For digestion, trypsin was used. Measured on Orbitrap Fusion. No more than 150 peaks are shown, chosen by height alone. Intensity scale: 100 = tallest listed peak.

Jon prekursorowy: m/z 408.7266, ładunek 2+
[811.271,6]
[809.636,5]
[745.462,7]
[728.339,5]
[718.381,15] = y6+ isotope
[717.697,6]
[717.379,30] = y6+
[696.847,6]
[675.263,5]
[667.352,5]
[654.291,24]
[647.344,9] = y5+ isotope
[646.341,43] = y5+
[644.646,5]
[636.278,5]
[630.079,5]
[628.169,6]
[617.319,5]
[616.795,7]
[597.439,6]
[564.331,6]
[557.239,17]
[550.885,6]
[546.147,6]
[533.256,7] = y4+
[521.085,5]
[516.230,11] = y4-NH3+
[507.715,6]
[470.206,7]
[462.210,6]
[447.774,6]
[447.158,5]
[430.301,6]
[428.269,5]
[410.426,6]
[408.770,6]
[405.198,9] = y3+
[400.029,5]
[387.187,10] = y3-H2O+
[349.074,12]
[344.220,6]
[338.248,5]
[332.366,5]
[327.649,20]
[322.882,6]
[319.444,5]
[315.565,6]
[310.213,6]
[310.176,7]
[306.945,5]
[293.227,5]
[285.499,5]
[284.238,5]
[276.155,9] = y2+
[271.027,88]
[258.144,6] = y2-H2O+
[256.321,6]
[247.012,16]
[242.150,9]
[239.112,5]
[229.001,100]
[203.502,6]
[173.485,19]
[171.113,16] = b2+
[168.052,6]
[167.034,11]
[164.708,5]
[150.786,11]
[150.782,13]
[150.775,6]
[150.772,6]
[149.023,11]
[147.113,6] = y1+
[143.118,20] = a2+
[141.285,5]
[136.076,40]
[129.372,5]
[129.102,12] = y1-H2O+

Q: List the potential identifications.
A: VALQEEK
Conf.: confident, 99%

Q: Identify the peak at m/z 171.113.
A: The peak at m/z 171.113 comes from b2+, that is, the first 2 residues (VA), charge 1+.

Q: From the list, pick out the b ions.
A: b2.

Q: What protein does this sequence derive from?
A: thermospermine synthase (SPS1m, D5LAY0), residues 290 to 296; the same sequence is also encoded elsewhere (other genes: 1).